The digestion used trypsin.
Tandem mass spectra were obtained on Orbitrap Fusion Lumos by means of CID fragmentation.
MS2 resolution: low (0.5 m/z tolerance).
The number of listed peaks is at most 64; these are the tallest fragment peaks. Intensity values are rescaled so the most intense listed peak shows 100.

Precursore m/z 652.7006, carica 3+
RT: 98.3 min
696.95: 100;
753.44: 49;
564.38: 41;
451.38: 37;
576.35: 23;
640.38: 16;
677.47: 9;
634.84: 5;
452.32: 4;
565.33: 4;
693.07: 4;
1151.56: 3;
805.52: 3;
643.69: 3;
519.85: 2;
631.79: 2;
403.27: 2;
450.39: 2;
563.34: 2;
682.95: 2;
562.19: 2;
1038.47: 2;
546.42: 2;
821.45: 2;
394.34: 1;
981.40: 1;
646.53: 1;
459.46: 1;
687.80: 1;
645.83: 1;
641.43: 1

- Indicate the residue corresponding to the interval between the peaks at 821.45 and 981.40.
  Subtraction gives 159.95, which matches the residue mass of cysteine (C) with carbamidomethylation (160.03).

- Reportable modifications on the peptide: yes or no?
  Yes. To be listed: a TMTpro tag on the N-terminus, carbamidomethylation on C5 and a TMTpro tag on K11.

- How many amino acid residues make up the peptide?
  11 residues.

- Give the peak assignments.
  451.38 y1+, 564.38 y2+, 677.47 y3+, 805.52 y4+, 403.27 y4++, 821.45 b4+, 981.40 b5+, 1038.47 b6+, 519.85 b6++, 1151.56 b7+, 576.35 b7++, 640.38 b8++, 696.95 b9++, 753.44 b10++, 452.32 y1+ isotope, 565.33 y2+ isotope

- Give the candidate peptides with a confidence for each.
  [TMTpro]-NTWDC[Carbamidomethyl]GLQILK[TMTpro] (confidence 99%)

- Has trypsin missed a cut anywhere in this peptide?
  There are none.

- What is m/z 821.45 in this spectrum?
  m/z 821.45: b4+, the first 4 residues (NTWD), charge 1+.